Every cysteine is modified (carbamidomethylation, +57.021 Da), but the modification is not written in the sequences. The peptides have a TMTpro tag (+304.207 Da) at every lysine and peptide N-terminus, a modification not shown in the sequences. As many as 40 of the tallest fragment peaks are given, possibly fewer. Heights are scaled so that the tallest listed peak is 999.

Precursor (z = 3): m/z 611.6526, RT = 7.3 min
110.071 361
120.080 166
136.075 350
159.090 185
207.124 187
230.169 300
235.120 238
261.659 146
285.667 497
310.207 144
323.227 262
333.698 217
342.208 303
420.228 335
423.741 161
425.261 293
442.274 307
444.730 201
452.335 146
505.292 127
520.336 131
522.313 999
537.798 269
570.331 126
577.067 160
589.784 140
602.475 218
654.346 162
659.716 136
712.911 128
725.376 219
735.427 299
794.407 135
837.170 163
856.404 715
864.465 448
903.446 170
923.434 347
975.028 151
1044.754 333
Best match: DFSSDLENVPHLR (confidence 0.98)
Modified residues: only the fixed ones
Calculated monoisotopic mass: 1831.9389 Da
Backbone bonds with an ion: 6 of 12
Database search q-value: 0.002
Source protein: Prolargin (PRELP, P51888)
Location: 341-353
Organism: Homo sapiens
Measured neutral mass: 1831.936 Da
Residues whose order the peaks leave open: D1-S3, S4-D5, N8-V9, H11-R13
Annotation:
110.071 361 imm(H)
120.080 166 imm(F)
136.075 350 unknown
159.090 185 unknown
207.124 187 unknown
230.169 300 unknown
235.120 238 unknown
261.659 146 y4(2+)
285.667 497 unknown
310.207 144 unknown
323.227 262 unknown
333.698 217 unknown
342.208 303 unknown
420.228 335 unknown
423.741 161 y7-18(2+)
425.261 293 y3
442.274 307 unknown
444.730 201 unknown
452.335 146 unknown
505.292 127 y4-17
520.336 131 unknown
522.313 999 y4
537.798 269 y9-18(2+)
570.331 126 unknown
577.067 160 unknown
589.784 140 unknown
602.475 218 unknown
654.346 162 b3
659.716 136 unknown
712.911 128 unknown
725.376 219 unknown
735.427 299 y6
794.407 135 unknown
837.170 163 unknown
856.404 715 b5
864.465 448 y7
903.446 170 unknown
923.434 347 unknown
975.028 151 unknown
1044.754 333 unknown

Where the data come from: Species sampled: Homo sapiens. Sample conditions: run type: fraction series; material: spinal cord tissue; extract: high-pH reversed-phase peptide fraction; fraction: 60. The protein sample was treated with trypsin for digestion. Instrument used: Orbitrap Astral. Fragmentation used: HCD.